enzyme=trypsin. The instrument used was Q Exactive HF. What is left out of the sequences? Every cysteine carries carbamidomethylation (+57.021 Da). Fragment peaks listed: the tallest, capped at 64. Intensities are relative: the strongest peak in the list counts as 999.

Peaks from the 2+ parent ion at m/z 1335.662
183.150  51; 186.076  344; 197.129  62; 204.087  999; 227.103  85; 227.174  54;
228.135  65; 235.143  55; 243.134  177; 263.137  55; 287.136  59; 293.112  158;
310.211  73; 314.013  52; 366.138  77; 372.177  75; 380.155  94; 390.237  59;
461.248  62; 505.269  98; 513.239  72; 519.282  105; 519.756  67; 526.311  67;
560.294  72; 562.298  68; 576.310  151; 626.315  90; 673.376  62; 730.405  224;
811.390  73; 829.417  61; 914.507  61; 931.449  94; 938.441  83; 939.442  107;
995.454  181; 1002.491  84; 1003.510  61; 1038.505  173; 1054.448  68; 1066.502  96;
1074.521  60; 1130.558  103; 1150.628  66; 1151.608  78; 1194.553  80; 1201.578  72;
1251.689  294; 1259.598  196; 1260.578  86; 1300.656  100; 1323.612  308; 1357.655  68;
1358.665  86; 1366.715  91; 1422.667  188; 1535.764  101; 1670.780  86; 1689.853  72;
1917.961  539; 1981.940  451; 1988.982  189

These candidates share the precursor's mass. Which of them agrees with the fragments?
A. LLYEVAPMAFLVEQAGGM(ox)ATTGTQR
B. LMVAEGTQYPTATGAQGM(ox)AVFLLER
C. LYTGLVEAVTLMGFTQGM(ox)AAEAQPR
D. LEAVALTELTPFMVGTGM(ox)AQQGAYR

A, sequence LLYEVAPMAFLVEQAGGM(ox)ATTGTQR. Matched fragment ions of the b and y series: 13 for A, 0 for B, 1 for C and 1 for D.

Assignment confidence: firm, 99%
Fragment annotation: y4 (461.25), y5 (562.30), y9 (938.44), y10 (995.45), y11 (1066.50), y12 (1194.55), y13 (1323.61), y14 (1422.67), y15 (1535.76), y19 (1981.94), b2 (227.17), b3 (390.24), b4 (519.28), y12-CH4SO (1130.56), y13-CH4SO (1259.60), y14-CH4SO (1358.67), y17-CH4SO (1689.85), y19-CH4SO (1917.96), y20-CH4SO (1988.98), internal-GTQ (287.14), internal-LYEV (505.27), internal-PMAFL (560.29)